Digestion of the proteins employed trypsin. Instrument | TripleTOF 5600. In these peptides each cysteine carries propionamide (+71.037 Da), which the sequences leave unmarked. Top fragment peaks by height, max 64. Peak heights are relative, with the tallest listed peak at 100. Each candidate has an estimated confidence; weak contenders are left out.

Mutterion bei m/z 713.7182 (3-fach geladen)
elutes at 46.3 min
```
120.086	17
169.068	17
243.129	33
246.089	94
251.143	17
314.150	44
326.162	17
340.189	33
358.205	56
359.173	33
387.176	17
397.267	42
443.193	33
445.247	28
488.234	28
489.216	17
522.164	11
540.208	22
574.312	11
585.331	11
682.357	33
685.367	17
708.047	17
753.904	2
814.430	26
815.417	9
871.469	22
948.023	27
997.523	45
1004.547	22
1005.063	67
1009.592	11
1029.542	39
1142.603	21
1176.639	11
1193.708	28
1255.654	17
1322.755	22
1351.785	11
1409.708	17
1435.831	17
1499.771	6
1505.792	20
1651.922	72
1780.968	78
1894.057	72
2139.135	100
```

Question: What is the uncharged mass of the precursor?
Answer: M = (m/z − 1.00728) × 3 = 2138.133 Da.

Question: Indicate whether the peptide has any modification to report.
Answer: None to report.

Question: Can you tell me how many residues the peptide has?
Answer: 18 residues long.

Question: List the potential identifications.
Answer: MNLESEIEALKEELIHLK 0.99

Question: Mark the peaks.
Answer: 246.089 b2 | 359.173 b3 | 708.047 parent-NH3^3+ | 815.417 b14^2+ | 1004.547 y17^2+ | 1009.592 y8 | 1193.708 y10 | 1322.755 y11 | 1435.831 y12 | 1651.922 y14 | 1780.968 y15 | 1894.057 y16 | 2139.135 parent

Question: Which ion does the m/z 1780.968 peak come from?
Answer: The ion at m/z 1780.968 is y15, corresponding to the last 15 residues (ESEIEALKEELIHLK), charge 1+.

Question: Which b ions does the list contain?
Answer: b2, b3 and b14.

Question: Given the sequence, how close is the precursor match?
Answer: Referenced to the computed m/z of 713.7170, the error is +1.6 ppm.

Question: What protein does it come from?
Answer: Keratin 18a, tandem duplicate 1 (LOC127377292, A0A8P4KAR8), residues 203 to 220.